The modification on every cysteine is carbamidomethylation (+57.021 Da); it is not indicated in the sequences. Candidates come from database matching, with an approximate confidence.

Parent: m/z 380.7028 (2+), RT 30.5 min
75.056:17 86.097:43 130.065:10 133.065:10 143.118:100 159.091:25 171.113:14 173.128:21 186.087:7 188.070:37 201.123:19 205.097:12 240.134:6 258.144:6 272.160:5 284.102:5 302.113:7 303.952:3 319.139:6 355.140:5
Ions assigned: {"86.097": "imm L/I", "143.118": "a2", "159.091": "imm W", "171.113": "b2", "173.128": "internal IS-CO", "186.087": "internal AN", "201.123": "internal IS", "205.097": "y1", "240.134": "b3-H2O", "258.144": "b3", "272.160": "internal SLA", "302.113": "y2-NH3", "319.139": "y2"}
Leading candidate: GISLANW
Match probability: 95%
Theoretical neutral mass: 759.3915 Da
Error: -0.6 ppm
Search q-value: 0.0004
Source protein: Lysozyme C (LYZ, P61626)
Residues: 40-46
Taxon: Homo sapiens
Observed mass: 759.391 Da
Stretches of unproven order: G1-I2, L4-A5

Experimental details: The sample was prepared from Homo sapiens. Recorded for this sample: material: neutrophil extracellular trap proteins (nuclease-released); treatment: A23187 (calcium ionophore); dose: 3.8 µM; time: 4 h stimulation; medium: RPMI 1640 with 2% human AB serum. Peptides were produced with trypsin as the protease. Mass spectrometer used: Q Exactive.